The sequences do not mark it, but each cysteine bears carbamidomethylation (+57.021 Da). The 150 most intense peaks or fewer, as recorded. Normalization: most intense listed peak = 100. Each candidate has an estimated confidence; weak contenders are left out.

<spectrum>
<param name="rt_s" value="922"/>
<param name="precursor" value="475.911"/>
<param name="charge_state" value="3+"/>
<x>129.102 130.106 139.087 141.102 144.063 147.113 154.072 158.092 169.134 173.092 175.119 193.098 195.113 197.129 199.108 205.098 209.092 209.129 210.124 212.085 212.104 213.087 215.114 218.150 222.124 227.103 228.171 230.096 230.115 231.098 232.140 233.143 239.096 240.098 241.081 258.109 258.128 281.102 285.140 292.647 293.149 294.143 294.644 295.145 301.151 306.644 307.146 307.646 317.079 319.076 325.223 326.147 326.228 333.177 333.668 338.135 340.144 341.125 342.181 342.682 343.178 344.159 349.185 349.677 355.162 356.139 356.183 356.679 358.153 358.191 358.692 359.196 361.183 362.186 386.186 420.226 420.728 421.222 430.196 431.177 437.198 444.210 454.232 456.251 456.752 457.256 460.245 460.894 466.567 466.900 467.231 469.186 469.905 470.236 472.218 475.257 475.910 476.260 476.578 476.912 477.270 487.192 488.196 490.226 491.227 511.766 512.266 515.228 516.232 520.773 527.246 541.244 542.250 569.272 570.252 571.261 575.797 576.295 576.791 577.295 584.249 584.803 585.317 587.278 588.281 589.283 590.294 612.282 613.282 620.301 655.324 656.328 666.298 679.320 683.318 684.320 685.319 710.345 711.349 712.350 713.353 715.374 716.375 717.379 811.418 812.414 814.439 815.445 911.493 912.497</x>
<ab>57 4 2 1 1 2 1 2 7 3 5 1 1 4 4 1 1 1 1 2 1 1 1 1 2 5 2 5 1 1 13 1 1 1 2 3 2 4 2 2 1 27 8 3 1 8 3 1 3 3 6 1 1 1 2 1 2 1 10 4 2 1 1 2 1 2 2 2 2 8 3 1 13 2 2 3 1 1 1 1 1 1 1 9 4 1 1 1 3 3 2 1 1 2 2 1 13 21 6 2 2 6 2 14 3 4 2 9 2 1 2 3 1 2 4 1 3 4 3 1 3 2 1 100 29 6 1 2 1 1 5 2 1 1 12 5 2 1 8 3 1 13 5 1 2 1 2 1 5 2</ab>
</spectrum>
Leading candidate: none found

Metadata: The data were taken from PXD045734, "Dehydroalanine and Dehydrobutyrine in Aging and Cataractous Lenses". Source species: Homo sapiens. Conditions of this sample: material: lens fiber cells; extract: urea-insoluble fraction. Protease for the digest: trypsin. How were the spectra acquired? On Q Exactive, using HCD.